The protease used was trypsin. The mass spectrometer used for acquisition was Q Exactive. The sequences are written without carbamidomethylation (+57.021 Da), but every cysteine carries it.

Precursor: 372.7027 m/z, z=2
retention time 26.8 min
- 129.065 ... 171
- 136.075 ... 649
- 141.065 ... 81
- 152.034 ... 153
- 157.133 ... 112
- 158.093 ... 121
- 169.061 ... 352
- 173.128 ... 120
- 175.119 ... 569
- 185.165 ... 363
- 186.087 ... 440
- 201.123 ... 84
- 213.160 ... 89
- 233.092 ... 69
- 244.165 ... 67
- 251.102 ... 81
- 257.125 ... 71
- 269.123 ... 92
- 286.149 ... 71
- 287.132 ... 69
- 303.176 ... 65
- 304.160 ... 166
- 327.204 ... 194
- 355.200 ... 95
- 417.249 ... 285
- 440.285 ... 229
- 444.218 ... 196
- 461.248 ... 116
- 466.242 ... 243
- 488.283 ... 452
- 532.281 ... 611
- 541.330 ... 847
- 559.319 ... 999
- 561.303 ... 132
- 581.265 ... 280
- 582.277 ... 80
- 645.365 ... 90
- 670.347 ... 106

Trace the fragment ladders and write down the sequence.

The precursor sits at m/z 372.7027 with charge 2+, so the neutral mass is 743.391 Da.

y series from the C-terminal end, starting value H2O + H+ (19.018):
y1 175.119: +156.101 = R
y2 304.160: +129.041 = E
y3 417.249: +113.089 = L/I
y4 488.283: +71.034 = A
y5 559.319: +71.036 = A
What remains between the final y ion and the whole peptide (MH+)? 185.08 = a gap, perhaps A + N, or G + Q

Here is the b series, read from the N-terminus and starting from a proton (1.007):
b2 186.087: +185.080 = a gap, perhaps A + N, or G + Q
b3 257.125: +71.038 = A

These singly charged ions give only part of the sequence: [gap 185.080]AALER. Read L as L or I.

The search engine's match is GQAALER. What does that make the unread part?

Gap 185.080 -> GQ (185.080)
Calculated mass 743.393 Da; observed 743.391 Da.

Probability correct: 0.99
Fragment annotation:
| m/z | ion |
|---|---|
| 158.09 | a2 |
| 169.06 | b2-NH3 |
| 175.12 | y1 |
| 186.09 | b2 |
| 257.13 | b3 |
| 286.15 | y2-H2O |
| 287.13 | y2-NH3 |
| 304.16 | y2 |
| 417.25 | y3 |
| 488.28 | y4 |
| 559.32 | y5 |
| 670.35 | y6-NH3 |